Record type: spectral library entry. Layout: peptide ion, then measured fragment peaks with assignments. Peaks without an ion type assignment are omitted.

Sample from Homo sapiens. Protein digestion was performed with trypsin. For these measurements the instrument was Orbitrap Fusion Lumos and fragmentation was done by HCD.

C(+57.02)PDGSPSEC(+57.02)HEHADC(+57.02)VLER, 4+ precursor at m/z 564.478
BEGIN PEAKS
110.071 16 immonium H
133.043 50 a_1
159.077 7 internal AD-CO
167.082 9 internal SP-H2O
173.056 10 internal DG
175.119 35 y_1
185.092 16 internal SP
187.072 8 internal AD
213.087 14 internal PD
230.096 10 a_2
258.091 8 b_2
260.087 8 internal DGS
267.109 8 internal HE
270.109 10 internal PDG
298.097 7 internal C(+57.02)H
304.162 24 y_2
357.141 13 internal PDGS
373.118 15 b_3
396.188 10 y_6++
417.246 100 y_3
427.139 8 internal EC(+57.02)H
430.139 9 b_4
475.872 9 y_11+++
489.177 8 a_5
499.161 27 b_5-H2O
500.238 13 y_8++
516.315 44 y_4
517.172 46 b_5
524.471 17 y_18++++
524.722 15 y_18++++ 13C
527.190 16 b_14+++
559.976 23 prec-H2O++++
560.225 22 prec-NH3++++
580.248 91 y_14+++
609.257 10 y_15+++
633.289 28 y_10++
666.608 7 y_17+++
676.346 66 y_5
683.247 17 b_7-H2O
698.958 16 y_18+++
701.259 8 b_7
704.300 8 y_11-H2O++
704.793 9 y_11-NH3++
713.305 42 y_11++
740.267 8 internal PSEC(+57.02)HE
768.819 16 y_12-H2O++
777.826 30 y_12++
781.275 9 b_14-H2O++
790.280 13 b_14++
791.372 43 y_6
821.343 60 y_13++
860.863 11 y_14-H2O++
862.411 36 y_7
869.869 83 y_14++
941.897 14 y_16++
1128.513 14 y_9
END PEAKS
Confidence: firm